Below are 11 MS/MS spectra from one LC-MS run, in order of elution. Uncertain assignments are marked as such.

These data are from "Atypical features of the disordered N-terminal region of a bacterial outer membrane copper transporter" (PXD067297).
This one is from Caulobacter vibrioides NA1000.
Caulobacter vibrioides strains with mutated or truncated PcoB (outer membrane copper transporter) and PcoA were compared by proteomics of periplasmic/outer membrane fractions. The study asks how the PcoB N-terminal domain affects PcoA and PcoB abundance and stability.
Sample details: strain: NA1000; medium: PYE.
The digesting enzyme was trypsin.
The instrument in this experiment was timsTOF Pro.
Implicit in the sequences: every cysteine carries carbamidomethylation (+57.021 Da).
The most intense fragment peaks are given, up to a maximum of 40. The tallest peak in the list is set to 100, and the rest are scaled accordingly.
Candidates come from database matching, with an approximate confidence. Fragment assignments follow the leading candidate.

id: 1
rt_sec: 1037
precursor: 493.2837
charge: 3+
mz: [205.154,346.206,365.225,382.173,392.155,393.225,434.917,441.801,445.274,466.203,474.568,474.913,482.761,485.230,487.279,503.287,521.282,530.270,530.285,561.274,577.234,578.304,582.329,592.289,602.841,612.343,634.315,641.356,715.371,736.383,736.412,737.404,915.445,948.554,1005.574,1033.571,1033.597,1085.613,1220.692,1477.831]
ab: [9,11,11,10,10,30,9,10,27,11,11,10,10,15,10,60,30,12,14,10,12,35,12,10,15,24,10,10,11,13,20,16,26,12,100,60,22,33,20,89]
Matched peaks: 1005.574: a10, 1477.831: prec, 1033.571: b10, 1085.613: y10, 393.225: b4, 445.274: y4, 736.412: y7, 530.285: b5, 582.329: y5, 948.554: y9, 346.206: y3, 365.225: a4, 487.279: prec-H2O^3
Candidate: AALHHVLGPHVAQK
Certainty: good
Elemental formula: C67H108N22O16
Monoisotopic mass: 1476.8314 Da
From protein: Alanine--tRNA ligase (alaS, Q9A5C1)
Cleavage: one end was not made by the enzyme

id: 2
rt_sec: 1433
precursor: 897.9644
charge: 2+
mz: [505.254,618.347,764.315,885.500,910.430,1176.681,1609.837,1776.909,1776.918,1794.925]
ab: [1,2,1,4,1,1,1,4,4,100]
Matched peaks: 1794.925: prec, 885.500: y9, 618.347: y6, 505.254: y5, 1609.837: y16, 1176.681: y11, 764.315: b8-H2O, 910.430: b9
Candidate: GQTASSSYKPAVLSN[+0.9840]GVK
Certainty: fair

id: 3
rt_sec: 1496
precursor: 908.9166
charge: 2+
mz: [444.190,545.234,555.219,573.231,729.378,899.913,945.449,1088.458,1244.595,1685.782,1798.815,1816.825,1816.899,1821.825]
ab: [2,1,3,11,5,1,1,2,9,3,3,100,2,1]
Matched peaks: 1816.825: prec, 573.231: b5, 1244.595: y12, 729.378: y7, 1685.782: y16, 555.219: b5-H2O, 1088.458: b10, 444.190: b4, 545.234: a5, 899.913: prec-H2O^2, 945.449: y9
Candidate: MPNTEPTTTDPDALADK
Certainty: good
Elemental formula: C75H121N19O31S
Monoisotopic mass: 1815.8197 Da
From protein: Dihydroorotase (CCNA_00392, A0A0H3C5S1)
Cleavage: one end was not made by the enzyme

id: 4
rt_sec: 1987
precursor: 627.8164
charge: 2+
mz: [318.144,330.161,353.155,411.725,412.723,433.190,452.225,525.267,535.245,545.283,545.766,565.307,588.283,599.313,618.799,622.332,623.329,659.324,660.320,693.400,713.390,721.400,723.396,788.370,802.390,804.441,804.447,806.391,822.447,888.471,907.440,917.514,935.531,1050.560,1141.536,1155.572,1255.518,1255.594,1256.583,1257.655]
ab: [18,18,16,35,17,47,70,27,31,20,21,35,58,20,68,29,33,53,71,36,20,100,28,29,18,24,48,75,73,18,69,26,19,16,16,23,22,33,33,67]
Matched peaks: 721.400: b7, 822.447: b8, 452.225: b4, 433.190: y4, 693.400: a7, 565.307: b5, 411.725: b8^2, 622.332: b6, 917.514: b9-H2O, 804.441: b8-H2O, 545.283: b11-H2O^2, 935.531: b9, 1050.560: b10, 353.155: b3
Candidate: SHQVLGVTIDGE
Certainty: firm
Elemental formula: C53H87N15O20
Monoisotopic mass: 1253.6252 Da
From protein: Arylamine N-acetyltransferase (CCNA_01634, A0A0H3C732)
Cleavage: one end was not made by the enzyme

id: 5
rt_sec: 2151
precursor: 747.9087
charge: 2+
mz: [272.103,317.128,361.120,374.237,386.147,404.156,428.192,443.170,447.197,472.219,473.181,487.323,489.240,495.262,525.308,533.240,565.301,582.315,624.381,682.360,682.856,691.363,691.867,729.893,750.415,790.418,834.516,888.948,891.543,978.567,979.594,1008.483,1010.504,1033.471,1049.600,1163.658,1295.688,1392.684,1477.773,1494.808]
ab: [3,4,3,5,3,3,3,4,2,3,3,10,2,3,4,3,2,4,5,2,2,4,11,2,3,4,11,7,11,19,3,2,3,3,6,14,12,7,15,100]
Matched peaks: 1494.808: prec, 978.567: y9, 1163.658: y11, 891.543: y8, 834.516: y7, 487.323: y4, 1049.600: y10, 624.381: y5, 374.237: y3, 317.128: int. MNA, 691.363: y13^2, 525.308: y10^2, 428.192: b4-H2O, 404.156: int. SMNA, 1008.483: b10, 682.856: y13-NH3^2, 682.360: y13-H2O^2
Candidate: ISMNASGPLHLNIK
Certainty: firm
Elemental formula: C65H111N19O19S
Monoisotopic mass: 1493.8024 Da
From protein: Chaperone protein DnaK (dnaK, P20442)
Cleavage: one end was not made by the enzyme

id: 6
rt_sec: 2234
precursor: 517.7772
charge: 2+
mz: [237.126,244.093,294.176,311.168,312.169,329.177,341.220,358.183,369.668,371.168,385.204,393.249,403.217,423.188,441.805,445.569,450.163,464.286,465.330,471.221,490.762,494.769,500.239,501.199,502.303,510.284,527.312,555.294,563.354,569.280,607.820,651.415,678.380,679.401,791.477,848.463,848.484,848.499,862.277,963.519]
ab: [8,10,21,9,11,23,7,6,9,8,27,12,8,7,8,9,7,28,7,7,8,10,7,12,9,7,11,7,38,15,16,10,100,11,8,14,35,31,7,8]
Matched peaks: 678.380: y6, 563.354: y5, 848.484: y8, 464.286: y4, 385.204: int. GLN[+0.9840]V, 393.249: y3, 244.093: b3, 963.519: y9
Candidate: ADGLN[+0.9840]VAVFK
Certainty: firm
Elemental formula: C47H75N11O15
Monoisotopic mass: 1033.5444 Da
From protein: DUF3576 domain-containing protein (CCNA_03864, A0A0H3CEJ8)

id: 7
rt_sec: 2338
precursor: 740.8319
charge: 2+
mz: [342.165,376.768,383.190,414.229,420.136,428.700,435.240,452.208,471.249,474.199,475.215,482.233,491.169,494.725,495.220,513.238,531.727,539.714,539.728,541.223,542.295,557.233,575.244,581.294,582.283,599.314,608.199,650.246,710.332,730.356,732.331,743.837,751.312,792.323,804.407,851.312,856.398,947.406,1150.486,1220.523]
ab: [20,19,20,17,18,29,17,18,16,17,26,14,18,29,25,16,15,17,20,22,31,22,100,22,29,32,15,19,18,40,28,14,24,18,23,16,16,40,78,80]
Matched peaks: 1220.523: b13, 947.406: b10, 730.356: b8, 599.314: b7, 542.295: b6, 582.283: b7-NH3, 751.312: y7, 383.190: b4-NH3, 420.136: int. GCMA
Candidate: QAVTAAGMGCMAALE
Certainty: good
Elemental formula: C59H101N17O21S3
Monoisotopic mass: 1479.6520 Da
From protein: Thioredoxin reductase (CCNA_02964, A0A0H3CAF0)
Cleavage: one end was not made by the enzyme

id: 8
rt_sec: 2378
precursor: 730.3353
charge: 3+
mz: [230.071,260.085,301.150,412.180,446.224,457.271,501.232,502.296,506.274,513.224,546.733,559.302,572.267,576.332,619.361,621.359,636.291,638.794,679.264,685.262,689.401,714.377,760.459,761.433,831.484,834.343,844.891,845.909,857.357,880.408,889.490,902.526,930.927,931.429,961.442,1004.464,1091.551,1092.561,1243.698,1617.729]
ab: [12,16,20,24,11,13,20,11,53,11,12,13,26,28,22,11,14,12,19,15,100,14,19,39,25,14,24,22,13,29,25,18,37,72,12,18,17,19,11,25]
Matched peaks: 931.429: y19^2 13C, 506.274: y4, 761.433: y7, 930.927: y19^2, 880.408: y18^2, 572.267: b7, 889.490: y9, 1617.729: y16, 412.180: b5-H2O, 844.891: y17^2, 619.361: y5, 501.232: b6, 513.224: y10-NH3^2
Candidate: DGGVTAANSSSISDGAAALVMTR plus a potassium ion in place of a proton (+37.956 Da), site not determined
Certainty: tentative

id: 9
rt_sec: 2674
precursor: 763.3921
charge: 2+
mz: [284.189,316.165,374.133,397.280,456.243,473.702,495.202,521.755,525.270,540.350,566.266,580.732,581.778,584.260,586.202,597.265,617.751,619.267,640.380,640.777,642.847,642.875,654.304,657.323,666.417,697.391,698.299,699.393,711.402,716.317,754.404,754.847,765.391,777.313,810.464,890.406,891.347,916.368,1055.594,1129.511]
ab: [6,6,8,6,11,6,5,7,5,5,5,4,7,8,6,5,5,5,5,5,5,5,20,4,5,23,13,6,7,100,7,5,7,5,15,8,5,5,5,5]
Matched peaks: 716.317: y7, 697.391: b7, 810.464: b8, 698.299: y7-H2O, 374.133: y4-H2O, 397.280: b4, 1129.511: y11, 619.267: y6
Candidate: VALLQDGIPLNDSGN
Certainty: fair

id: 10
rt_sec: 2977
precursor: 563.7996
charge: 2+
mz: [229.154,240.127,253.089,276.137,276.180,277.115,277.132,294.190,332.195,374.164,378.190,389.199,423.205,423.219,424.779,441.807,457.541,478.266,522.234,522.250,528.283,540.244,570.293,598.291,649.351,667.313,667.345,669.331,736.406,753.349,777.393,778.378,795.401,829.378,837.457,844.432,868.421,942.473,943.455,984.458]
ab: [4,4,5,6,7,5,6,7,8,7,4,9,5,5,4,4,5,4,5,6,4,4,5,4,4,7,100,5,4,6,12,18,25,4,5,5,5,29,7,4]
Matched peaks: 667.345: y5, 942.473: y7, 795.401: y6, 778.378: y6-NH3, 777.393: y6-H2O, 389.199: y6-H2O^2, 332.195: b3, 276.137: int. FQ, 570.293: y4, 528.283: y8^2
Candidate: ALFQPFEFK
Certainty: firm
Elemental formula: C57H79N11O13
Monoisotopic mass: 1125.5859 Da
From protein: Old yellow enzyme (OYE)-family NADH:flavin oxidoreductase (CCNA_02213, A0A0H3C8H7)
Cleavage: one end was not made by the enzyme

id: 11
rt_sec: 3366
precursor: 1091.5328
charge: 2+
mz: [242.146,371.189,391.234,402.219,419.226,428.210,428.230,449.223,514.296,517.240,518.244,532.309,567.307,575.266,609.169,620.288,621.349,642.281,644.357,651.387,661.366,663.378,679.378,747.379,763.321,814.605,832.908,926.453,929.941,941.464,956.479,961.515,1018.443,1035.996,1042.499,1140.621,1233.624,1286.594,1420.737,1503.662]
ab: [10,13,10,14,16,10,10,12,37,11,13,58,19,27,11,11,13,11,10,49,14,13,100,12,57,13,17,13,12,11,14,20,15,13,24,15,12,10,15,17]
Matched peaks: 679.378: b6, 532.309: b5, 763.321: y8, 651.387: a6, 514.296: b5-H2O, 575.266: y6, 961.515: b9, 1503.662: y16, 419.226: b4, 661.366: b6-H2O, 518.244: y5, 371.189: int. ADLA, 1233.624: b12, 391.234: a4
Candidate: SIAFIFPGQGSQSVGMGADLAE
Certainty: good
Elemental formula: C96H148N24O32S
Monoisotopic mass: 2181.0412 Da
From protein: Malonyl CoA-acyl carrier protein transacylase (CCNA_01746, A0A0H3C853)
Cleavage: one end was not made by the enzyme